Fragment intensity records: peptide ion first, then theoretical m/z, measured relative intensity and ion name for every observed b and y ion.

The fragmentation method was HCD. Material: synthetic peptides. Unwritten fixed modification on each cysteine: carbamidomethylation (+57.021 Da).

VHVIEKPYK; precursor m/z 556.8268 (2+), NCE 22
- '147.113','4' "y1"
- '237.135','100' "b2"
- '310.176','1' "y2"
- '336.203','45' "b3"
- '407.229','9' "y3"
- '449.287','7' "b4"
- '483.774','3' "b8(2+)"
- '507.293','58' "y8(2+)"
- '535.324','14' "y4"
- '578.330','15' "b5"
- '664.366','11' "y5"
- '706.425','4' "b6"
- '777.451','44' "y6"
- '876.519','94' "y7"
- '966.541','4' "b8"
- '1013.578','1' "y8"

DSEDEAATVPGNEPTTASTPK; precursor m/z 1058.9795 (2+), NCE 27
- '147.113','1' "y1"
- '203.066','1' "b2"
- '244.166','3' "y2"
- '332.109','2' "b3"
- '345.213','1' "y3"
- '432.245','1' "y4"
- '447.136','3' "b4"
- '503.282','1' "y5"
- '576.178','5' "b5"
- '600.299','1' "y12(2+)"
- '604.330','1' "y6"
- '647.216','8' "b6"
- '718.253','7' "b7"
- '802.430','7' "y8"
- '819.300','6' "b8"
- '918.369','3' "b9"
- '931.473','2' "y9"
- '1045.516','1' "y10"
- '1102.537','2' "y11"
- '1199.590','100' "y12"
- '1298.659','8' "y13"
- '1399.706','7' "y14"
- '1470.743','4' "y15"
- '1541.781','1' "y16"

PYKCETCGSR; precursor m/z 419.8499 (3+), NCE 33
- '175.119','73' "y1"
- '261.123','11' "b2"
- '262.151','9' "y2"
- '319.172','52' "y3"
- '479.203','70' "y4"
- '499.213','43' "y8(2+)"
- '580.251','52' "y5"
- '580.745','25' "y9(2+)"
- '709.293','27' "y6"
- '869.324','100' "y7"

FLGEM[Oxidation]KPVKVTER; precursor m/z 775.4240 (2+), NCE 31
- '175.119','17' "y1"
- '261.160','10' "b2"
- '318.181','7' "b3"
- '405.209','13' "y3"
- '447.224','4' "b4"
- '504.278','6' "y4"
- '552.316','8' "y9(2+)"
- '594.259','4' "b5"
- '616.837','5' "y10(2+)"
- '632.373','4' "y5"
- '645.348','36' "y11(2+)"
- '701.890','14' "y12(2+)"
- '722.354','5' "b6"
- '828.494','100' "y7"
- '956.589','17' "y8"
- '1103.624','5' "y9"
- '1289.688','10' "y11"

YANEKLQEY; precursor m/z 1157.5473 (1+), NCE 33
- '182.081','5' "y1"
- '235.108','25' "b2"
- '349.151','47' "b3"
- '439.182','4' "y3"
- '478.193','66' "b4"
- '606.288','29' "b5"
- '680.361','28' "y5"
- '719.372','100' "b6"
- '809.404','7' "y6"
- '847.431','32' "b7"
- '923.447','6' "y7"
- '976.473','25' "b8"
- '994.484','3' "y8"

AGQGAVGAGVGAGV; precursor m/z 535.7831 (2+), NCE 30
- '118.086','32' "y1"
- '129.066','10' "b2"
- '175.108','100' "y2"
- '246.145','16' "y3"
- '303.166','26' "y4"
- '314.146','11' "b4"
- '385.183','19' "b5"
- '402.235','7' "y5"
- '459.256','23' "y6"
- '484.251','22' "b6"
- '530.293','8' "y7"
- '541.273','10' "b7"
- '587.315','29' "y8"
- '669.331','15' "b9"
- '686.383','15' "y9"
- '757.420','5' "y10"
- '768.400','12' "b10"
- '825.421','21' "b11"
- '896.458','13' "b12"
- '953.480','14' "b13"

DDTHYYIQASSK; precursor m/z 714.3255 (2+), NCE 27
- '147.113','13' "y1"
- '231.061','6' "b2"
- '234.145','23' "y2"
- '321.177','23' "y3"
- '332.109','2' "b3"
- '392.214','19' "y4"
- '398.151','1' "b6(2+)"
- '469.168','47' "b4"
- '518.722','5' "b8(2+)"
- '520.273','19' "y5"
- '548.775','68' "y9(2+)"
- '554.241','4' "b9(2+)"
- '597.757','1' "b10(2+)"
- '599.299','100' "y10(2+)"
- '632.231','41' "b5"
- '633.357','21' "y6"
- '656.812','23' "y11(2+)"
- '795.294','24' "b6"
- '796.420','61' "y7"
- '908.378','20' "b7"
- '959.483','81' "y8"
- '1036.437','14' "b8"
- '1096.542','10' "y9"
- '1107.474','13' "b9"
- '1194.506','7' "b10"
- '1197.590','1' "y10"
- '1281.538','3' "b11"

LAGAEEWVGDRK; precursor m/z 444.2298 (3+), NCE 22
- '147.113','1' "y1"
- '152.111','1' "y2(2+)"
- '159.092','1' "imm. W"
- '185.128','14' "b2"
- '238.135','1' "y4(2+)"
- '242.150','1' "b3"
- '287.669','1' "y5(2+)"
- '303.214','2' "y2"
- '313.187','1' "b4"
- '380.709','1' "y6(2+)"
- '418.241','1' "y3"
- '442.230','1' "b5"
- '445.230','1' "y7(2+)"
- '475.262','9' "y4"
- '509.751','4' "y8(2+)"
- '545.270','3' "y9(2+)"
- '571.272','1' "b6"
- '573.781','100' "y10(2+)"
- '592.788','1' "b11(2+)"
- '609.299','65' "y11(2+)"
- '757.352','1' "b7"
- '760.410','3' "y6"
- '889.453','1' "y7"
- '1018.495','1' "y8"
- '1028.468','1' "b10"

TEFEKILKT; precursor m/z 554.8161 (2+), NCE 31
- '120.066','14' "y1"
- '231.098','100' "b2"
- '248.160','30' "y2"
- '361.245','11' "y3"
- '378.166','9' "b3"
- '439.771','22' "y7(2+)"
- '474.329','9' "y4"
- '495.287','18' "b8(2+)"
- '504.292','26' "y8(2+)"
- '507.209','10' "b4"
- '602.424','17' "y5"
- '635.304','8' "b5"
- '731.466','22' "y6"
- '748.388','32' "b6"
- '861.472','28' "b7"
- '878.535','78' "y7"
- '989.567','3' "b8"
- '1007.577','7' "y8"

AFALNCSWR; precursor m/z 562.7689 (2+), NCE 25
- '175.119','7' "y1"
- '219.113','73' "b2"
- '290.150','66' "b3"
- '304.634','1' "y4(2+)"
- '361.198','7' "y2"
- '361.656','7' "y5(2+)"
- '403.234','7' "b4"
- '418.198','9' "y6(2+)"
- '448.230','14' "y3"
- '453.716','22' "y7(2+)"
- '517.277','3' "b5"
- '527.250','14' "y8(2+)"
- '608.261','26' "y4"
- '677.308','1' "b6"
- '722.304','89' "y5"
- '764.340','1' "b7"
- '835.388','57' "y6"
- '906.425','100' "y7"
- '950.419','1' "b8"
- '1053.493','1' "y8"

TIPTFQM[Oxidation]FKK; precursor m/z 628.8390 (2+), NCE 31
- '147.113','6' "y1"
- '215.139','10' "b2"
- '275.208','1' "y2"
- '422.276','1' "y3"
- '422.723','1' "y6(2+)"
- '473.247','5' "y7(2+)"
- '521.773','100' "y8(2+)"
- '569.312','2' "y4"
- '578.315','1' "y9(2+)"
- '697.370','4' "y5"
- '844.439','14' "y6"
- '945.486','13' "y7"
- '1042.539','42' "y8"

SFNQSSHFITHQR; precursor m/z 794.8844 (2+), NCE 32
- '175.119','48' "y1"
- '235.108','33' "b2"
- '303.178','40' "y2"
- '349.151','19' "b3"
- '440.236','45' "y3"
- '469.751','17' "y7(2+)"
- '477.209','13' "b4"
- '513.267','7' "y8(2+)"
- '541.284','100' "y4"
- '556.783','14' "y9(2+)"
- '564.241','8' "b5"
- '620.813','13' "y10(2+)"
- '651.273','3' "b6"
- '654.368','69' "y5"
- '677.834','58' "y11(2+)"
- '751.368','10' "y12(2+)"
- '788.332','23' "b7"
- '801.437','89' "y6"
- '935.401','26' "b8"
- '938.495','61' "y7"
- '1025.528','58' "y8"
- '1048.485','21' "b9"
- '1112.560','72' "y9"
- '1149.532','5' "b10"
- '1240.618','20' "y10"
- '1286.591','5' "b11"
- '1354.661','11' "y11"
- '1414.650','3' "b12"

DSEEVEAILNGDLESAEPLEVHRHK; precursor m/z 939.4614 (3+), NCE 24
- '332.109','7' "b3"
- '461.151','30' "b4"
- '508.293','6' "y8(2+)"
- '560.220','17' "b5"
- '760.300','24' "b7"
- '830.426','7' "y14(2+)"
- '858.937','23' "y15(2+)"
- '873.384','19' "b8"
- '915.958','67' "y16(2+)"
- '972.500','100' "y17(2+)"
- '1029.042','55' "y18(2+)"
- '1064.561','51' "y19(2+)"
- '1129.082','79' "y20(2+)"
- '1178.616','33' "y21(2+)"